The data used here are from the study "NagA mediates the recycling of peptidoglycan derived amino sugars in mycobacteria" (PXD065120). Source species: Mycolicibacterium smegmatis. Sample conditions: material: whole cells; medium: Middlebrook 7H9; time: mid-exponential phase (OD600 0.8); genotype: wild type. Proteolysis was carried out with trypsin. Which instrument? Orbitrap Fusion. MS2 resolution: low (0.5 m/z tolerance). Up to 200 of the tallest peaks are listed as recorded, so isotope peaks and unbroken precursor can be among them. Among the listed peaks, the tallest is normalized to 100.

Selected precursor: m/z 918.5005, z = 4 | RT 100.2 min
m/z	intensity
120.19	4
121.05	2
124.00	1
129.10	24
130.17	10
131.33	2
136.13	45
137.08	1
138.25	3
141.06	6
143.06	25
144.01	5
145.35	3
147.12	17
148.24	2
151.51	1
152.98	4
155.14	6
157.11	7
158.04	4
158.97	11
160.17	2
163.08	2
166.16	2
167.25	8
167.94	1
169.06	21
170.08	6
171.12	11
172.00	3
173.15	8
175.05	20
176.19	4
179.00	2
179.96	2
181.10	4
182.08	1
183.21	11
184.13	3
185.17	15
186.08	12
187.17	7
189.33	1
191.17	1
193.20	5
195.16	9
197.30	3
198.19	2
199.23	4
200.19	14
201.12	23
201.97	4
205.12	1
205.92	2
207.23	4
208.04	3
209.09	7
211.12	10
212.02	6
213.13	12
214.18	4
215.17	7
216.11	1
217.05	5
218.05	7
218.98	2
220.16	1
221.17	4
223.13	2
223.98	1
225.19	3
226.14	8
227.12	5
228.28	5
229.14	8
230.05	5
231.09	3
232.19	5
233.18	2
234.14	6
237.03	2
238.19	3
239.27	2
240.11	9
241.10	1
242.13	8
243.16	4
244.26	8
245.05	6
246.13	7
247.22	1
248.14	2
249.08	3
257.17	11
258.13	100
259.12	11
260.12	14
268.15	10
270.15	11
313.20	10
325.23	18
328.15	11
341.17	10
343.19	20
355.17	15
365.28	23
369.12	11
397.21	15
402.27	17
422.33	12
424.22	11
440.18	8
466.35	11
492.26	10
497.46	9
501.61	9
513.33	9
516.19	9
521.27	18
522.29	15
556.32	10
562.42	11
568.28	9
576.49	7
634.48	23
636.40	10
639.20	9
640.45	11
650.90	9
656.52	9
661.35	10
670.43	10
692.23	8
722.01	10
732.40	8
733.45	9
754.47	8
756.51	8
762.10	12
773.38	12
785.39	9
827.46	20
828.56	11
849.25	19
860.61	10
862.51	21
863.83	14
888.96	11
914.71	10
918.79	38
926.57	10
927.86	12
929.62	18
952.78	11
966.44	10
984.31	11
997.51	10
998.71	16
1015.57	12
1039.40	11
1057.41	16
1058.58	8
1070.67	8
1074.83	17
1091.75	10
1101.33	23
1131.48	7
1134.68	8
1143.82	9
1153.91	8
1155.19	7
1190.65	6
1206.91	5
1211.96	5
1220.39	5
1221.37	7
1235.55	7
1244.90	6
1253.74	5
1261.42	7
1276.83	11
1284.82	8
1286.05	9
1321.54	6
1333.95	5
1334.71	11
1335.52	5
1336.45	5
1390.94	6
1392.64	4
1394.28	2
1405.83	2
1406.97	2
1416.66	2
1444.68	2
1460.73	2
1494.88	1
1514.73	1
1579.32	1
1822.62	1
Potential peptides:
#1 AADLPPAVGVLVEYQAGDADKGKEAAHAVALQIAALK (secure)
PTMs: none; Molecular formula: C164H268N44O51; Matched intensity: 25%; Cleavages seen: 19 of 36; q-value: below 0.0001; Organism: Mycolicibacterium smegmatis; Observed mass: 3669.973 Da; Order not shown by the fragments: L4-A7, V8-V10, Y14-Q15, G17-K23, L31-I33
Assigned peaks: 129.10 = y1-H2O | 136.13 = Imm-Y | 143.06 = b2 | 147.12 = y1 | 240.11 = b3-H2O | 258.13 = b3 | 260.12 = y2 | 313.20 = y3-H2O | 343.19 = a4 | 402.27 = y4 | 636.40 = b7 | 756.51 = y7 | 827.46 = y8 | 828.56 = y8 13C | 926.57 = y9 | 997.51 = y10 | 1039.40 = y21++ | 1074.83 = y22++ | 1134.68 = y11 | 1220.39 = y24++ | 1276.83 = y13 | 1284.82 = y25++ | 1334.71 = y26++ | 1390.94 = y27++ | 1405.83 = y14 | 1406.97 = y14 13C